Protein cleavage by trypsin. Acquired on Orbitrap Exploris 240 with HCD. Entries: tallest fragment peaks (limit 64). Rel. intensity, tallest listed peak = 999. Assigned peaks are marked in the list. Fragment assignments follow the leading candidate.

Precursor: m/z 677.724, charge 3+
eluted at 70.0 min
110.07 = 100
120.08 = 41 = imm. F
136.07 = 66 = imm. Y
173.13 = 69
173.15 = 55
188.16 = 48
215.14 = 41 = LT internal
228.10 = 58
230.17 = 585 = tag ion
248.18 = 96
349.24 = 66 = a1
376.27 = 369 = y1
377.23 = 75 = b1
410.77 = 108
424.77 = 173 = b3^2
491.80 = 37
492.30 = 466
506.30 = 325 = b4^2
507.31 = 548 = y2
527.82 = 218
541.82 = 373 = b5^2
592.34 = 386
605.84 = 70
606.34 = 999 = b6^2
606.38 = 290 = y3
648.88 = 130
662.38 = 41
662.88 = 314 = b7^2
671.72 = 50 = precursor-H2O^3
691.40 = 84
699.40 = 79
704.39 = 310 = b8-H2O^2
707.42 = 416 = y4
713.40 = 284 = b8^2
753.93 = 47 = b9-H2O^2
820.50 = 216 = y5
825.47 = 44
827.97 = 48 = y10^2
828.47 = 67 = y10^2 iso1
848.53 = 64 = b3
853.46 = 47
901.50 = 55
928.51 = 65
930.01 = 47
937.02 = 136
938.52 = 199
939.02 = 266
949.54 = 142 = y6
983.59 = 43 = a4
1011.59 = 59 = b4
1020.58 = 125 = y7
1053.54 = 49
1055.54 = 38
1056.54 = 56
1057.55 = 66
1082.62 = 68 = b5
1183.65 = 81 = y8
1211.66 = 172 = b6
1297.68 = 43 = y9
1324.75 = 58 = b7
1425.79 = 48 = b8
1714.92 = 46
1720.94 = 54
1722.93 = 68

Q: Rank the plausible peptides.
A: [+229.1629]-FK[+229.1629]NYAELTVMK[+229.1629], almost certain, 99%

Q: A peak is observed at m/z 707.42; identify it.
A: The peak at m/z 707.42 is the ion y4, which here means the last 4 residues (TVMK), charge 1+.

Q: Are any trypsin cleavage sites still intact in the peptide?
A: The chain stayed uncut after K2, which makes 1.

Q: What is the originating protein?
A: CLIP-associating protein 2 (Clasp2, Q8BRT1), residues 1129 to 1139.

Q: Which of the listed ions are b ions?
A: b1, b3, b4, b5, b6, b7 and b8.